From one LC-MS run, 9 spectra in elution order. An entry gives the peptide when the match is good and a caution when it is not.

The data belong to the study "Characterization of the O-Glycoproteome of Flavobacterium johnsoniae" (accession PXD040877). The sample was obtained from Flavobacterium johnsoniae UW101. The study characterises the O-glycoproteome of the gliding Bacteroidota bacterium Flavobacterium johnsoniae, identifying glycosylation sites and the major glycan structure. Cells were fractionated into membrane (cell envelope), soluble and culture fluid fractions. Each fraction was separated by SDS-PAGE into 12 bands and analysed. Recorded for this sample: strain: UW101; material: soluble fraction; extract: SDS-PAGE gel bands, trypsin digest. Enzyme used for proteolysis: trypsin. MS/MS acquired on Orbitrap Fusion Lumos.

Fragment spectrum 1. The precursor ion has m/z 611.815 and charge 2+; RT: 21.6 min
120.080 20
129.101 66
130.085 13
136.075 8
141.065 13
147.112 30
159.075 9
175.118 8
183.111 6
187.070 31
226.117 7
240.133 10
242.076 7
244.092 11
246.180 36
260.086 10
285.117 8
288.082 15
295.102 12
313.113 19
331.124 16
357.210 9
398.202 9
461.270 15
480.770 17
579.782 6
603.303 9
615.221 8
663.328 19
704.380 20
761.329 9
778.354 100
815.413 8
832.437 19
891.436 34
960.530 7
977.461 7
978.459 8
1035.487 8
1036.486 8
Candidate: FDKQETVEVK
Confidence: 95%
Assigned peaks:
120.080 20 immonium F
129.101 66 y1-18
130.085 13 y1-17
136.075 8 ?
141.065 13 ?
147.112 30 y1
159.075 9 ?
175.118 8 ?
183.111 6 ?
187.070 31 ?
226.117 7 ?
240.133 10 ?
242.076 7 ?
244.092 11 ?
246.180 36 y2
260.086 10 ?
285.117 8 ?
288.082 15 ?
295.102 12 ?
313.113 19 ?
331.124 16 ?
357.210 9 y3-18
398.202 9 ?
461.270 15 ?
480.770 17 y8^2
579.782 6 ?
603.303 9 p-17^2
615.221 8 ?
663.328 19 ?
704.380 20 y6
761.329 9 ?
778.354 100 ?
815.413 8 y7-17
832.437 19 y7
891.436 34 ?
960.530 7 y8
977.461 7 b8
978.459 8 b8 iso1
1035.487 8 ?
1036.486 8 ?

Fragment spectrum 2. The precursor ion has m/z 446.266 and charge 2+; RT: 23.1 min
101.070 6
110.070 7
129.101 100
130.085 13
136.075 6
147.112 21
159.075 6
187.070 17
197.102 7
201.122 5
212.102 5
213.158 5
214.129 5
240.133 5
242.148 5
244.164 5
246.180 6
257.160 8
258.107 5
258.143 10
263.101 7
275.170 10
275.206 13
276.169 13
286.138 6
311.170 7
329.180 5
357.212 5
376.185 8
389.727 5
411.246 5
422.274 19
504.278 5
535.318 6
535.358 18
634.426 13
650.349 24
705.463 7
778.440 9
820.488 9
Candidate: LKDFIQK
Confidence: 95%
Assigned peaks:
101.070 6 immonium Q
110.070 7 ?
129.101 100 y1-18
130.085 13 y1-17
136.075 6 ?
147.112 21 y1
159.075 6 ?
187.070 17 ?
197.102 7 ?
201.122 5 ?
212.102 5 ?
213.158 5 ?
214.129 5 ?
240.133 5 ?
242.148 5 ?
244.164 5 ?
246.180 6 ?
257.160 8 y2-18
258.107 5 ?
258.143 10 y2-17
263.101 7 ?
275.170 10 y2
275.206 13 ?
276.169 13 ?
286.138 6 ?
311.170 7 ?
329.180 5 ?
357.212 5 b3
376.185 8 int(DFI)
389.727 5 y6^2
411.246 5 ?
422.274 19 ?
504.278 5 b4
535.318 6 y4
535.358 18 ?
634.426 13 ?
650.349 24 y5
705.463 7 ?
778.440 9 y6
820.488 9 ?

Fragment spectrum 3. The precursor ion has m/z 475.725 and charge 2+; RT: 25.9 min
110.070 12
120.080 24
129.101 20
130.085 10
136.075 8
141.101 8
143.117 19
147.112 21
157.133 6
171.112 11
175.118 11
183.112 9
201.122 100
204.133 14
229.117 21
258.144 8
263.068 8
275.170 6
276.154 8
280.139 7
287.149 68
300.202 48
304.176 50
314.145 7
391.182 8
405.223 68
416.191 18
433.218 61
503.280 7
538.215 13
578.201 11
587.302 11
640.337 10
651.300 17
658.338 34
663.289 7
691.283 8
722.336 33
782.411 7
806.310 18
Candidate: DLALM[Oxidation]DEK
Confidence: 99%
Assigned peaks:
110.070 12 ?
120.080 24 ?
129.101 20 y1-18
130.085 10 y1-17
136.075 8 ?
141.101 8 ?
143.117 19 ?
147.112 21 y1
157.133 6 ?
171.112 11 ?
175.118 11 ?
183.112 9 ?
201.122 100 a2
204.133 14 ?
229.117 21 b2
258.144 8 y2-18
263.068 8 ?
275.170 6 ?
276.154 8 y2
280.139 7 ?
287.149 68 ?
300.202 48 ?
304.176 50 ?
314.145 7 ?
391.182 8 y3
405.223 68 ?
416.191 18 ?
433.218 61 ?
503.280 7 ?
538.215 13 y4
578.201 11 ?
587.302 11 y5-64
640.337 10 ?
651.300 17 y5
658.338 34 y6-64
663.289 7 ?
691.283 8 ?
722.336 33 y6
782.411 7 ?
806.310 18 ?

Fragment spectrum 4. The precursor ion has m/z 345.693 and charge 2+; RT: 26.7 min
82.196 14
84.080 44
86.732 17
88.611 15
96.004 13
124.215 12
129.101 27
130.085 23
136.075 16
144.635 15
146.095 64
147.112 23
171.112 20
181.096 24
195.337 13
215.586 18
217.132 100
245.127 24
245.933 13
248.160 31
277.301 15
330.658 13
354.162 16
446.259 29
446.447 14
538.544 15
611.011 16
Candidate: none found

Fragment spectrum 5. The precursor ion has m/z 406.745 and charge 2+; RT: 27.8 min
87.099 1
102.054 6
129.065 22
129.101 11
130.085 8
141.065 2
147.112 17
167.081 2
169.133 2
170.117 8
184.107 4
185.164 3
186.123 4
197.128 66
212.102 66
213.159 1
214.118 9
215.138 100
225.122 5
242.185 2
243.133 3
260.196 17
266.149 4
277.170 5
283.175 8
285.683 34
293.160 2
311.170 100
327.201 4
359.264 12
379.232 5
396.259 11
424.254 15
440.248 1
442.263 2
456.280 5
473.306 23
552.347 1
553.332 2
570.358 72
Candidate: EIPNVIK
Confidence: 90%
Assigned peaks:
87.099 1 ?
102.054 6 a1
129.065 22 ?
129.101 11 y1-18
130.085 8 y1-17
141.065 2 ?
147.112 17 y1
167.081 2 ?
169.133 2 ?
170.117 8 ?
184.107 4 int(PN-28)
185.164 3 int(VI-28)
186.123 4 int(NV-28)
197.128 66 ?
212.102 66 int(PN)
213.159 1 int(VI)
214.118 9 int(NV)
215.138 100 a2
225.122 5 b2-18
242.185 2 y2-18
243.133 3 b2
260.196 17 y2
266.149 4 ?
277.170 5 y5-17^2
283.175 8 ?
285.683 34 y5^2
293.160 2 ?
311.170 100 int(PNV)
327.201 4 int(NVI)
359.264 12 y3
379.232 5 ?
396.259 11 ?
424.254 15 int(IPNV)
440.248 1 ?
442.263 2 ?
456.280 5 y4-17
473.306 23 y4
552.347 1 ?
553.332 2 y5-17
570.358 72 y5

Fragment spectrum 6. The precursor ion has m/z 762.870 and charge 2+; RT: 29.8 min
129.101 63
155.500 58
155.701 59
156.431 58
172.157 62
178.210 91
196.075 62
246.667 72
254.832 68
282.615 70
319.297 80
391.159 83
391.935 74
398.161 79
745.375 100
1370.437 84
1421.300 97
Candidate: unknown

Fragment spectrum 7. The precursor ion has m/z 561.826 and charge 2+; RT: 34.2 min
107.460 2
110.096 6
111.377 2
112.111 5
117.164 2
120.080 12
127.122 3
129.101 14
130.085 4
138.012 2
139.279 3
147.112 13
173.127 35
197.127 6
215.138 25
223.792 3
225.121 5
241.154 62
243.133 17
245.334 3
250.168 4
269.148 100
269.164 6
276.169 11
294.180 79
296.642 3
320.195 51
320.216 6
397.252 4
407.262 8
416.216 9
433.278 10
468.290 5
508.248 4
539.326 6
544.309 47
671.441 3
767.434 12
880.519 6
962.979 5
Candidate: ELLDLAAHLK
Confidence: 95%
Assigned peaks:
107.460 2 ?
110.096 6 ?
111.377 2 ?
112.111 5 ?
117.164 2 ?
120.080 12 ?
127.122 3 ?
129.101 14 y1-18
130.085 4 y1-17
138.012 2 ?
139.279 3 ?
147.112 13 y1
173.127 35 ?
197.127 6 ?
215.138 25 a2
223.792 3 ?
225.121 5 b2-18
241.154 62 ?
243.133 17 b2
245.334 3 ?
250.168 4 ?
269.148 100 ?
269.164 6 ?
276.169 11 ?
294.180 79 ?
296.642 3 ?
320.195 51 ?
320.216 6 ?
397.252 4 y3
407.262 8 ?
416.216 9 ?
433.278 10 ?
468.290 5 y4
508.248 4 ?
539.326 6 y5
544.309 47 ?
671.441 3 ?
767.434 12 y7
880.519 6 y8
962.979 5 ?

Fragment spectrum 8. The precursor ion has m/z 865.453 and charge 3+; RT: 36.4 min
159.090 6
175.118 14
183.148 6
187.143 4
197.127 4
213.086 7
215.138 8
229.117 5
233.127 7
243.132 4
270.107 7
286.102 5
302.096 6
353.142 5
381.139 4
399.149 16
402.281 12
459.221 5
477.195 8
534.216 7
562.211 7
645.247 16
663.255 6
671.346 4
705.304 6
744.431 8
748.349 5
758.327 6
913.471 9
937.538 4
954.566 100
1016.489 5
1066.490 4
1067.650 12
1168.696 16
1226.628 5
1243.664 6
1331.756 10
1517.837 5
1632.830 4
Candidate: no peptide assigned

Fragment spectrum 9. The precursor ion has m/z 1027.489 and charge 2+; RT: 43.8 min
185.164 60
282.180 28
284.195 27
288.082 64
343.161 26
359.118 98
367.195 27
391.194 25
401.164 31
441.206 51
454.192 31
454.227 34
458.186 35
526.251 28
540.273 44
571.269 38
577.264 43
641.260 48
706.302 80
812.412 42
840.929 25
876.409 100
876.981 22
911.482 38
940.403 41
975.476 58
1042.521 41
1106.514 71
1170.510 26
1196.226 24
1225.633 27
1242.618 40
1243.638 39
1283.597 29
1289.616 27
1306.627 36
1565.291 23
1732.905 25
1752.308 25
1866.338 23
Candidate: VIDGDAISIMVGIEAM[Oxidation]M[Oxidation]EK
Confidence: 90%
Assigned peaks:
185.164 60 a2
282.180 28 ?
284.195 27 ?
288.082 64 ?
343.161 26 ?
359.118 98 ?
367.195 27 b4-18
391.194 25 ?
401.164 31 ?
441.206 51 ?
454.192 31 ?
454.227 34 ?
458.186 35 ?
526.251 28 ?
540.273 44 ?
571.269 38 b6
577.264 43 y5-64
641.260 48 y5
706.302 80 y6-64
812.412 42 ?
840.929 25 ?
876.409 100 y8-64
876.981 22 ?
911.482 38 ?
940.403 41 y8
975.476 58 y9-64
1042.521 41 ?
1106.514 71 y10-64
1170.510 26 y10
1196.226 24 ?
1225.633 27 ?
1242.618 40 ?
1243.638 39 ?
1283.597 29 y11
1289.616 27 ?
1306.627 36 y12-64
1565.291 23 ?
1732.905 25 ?
1752.308 25 ?
1866.338 23 ?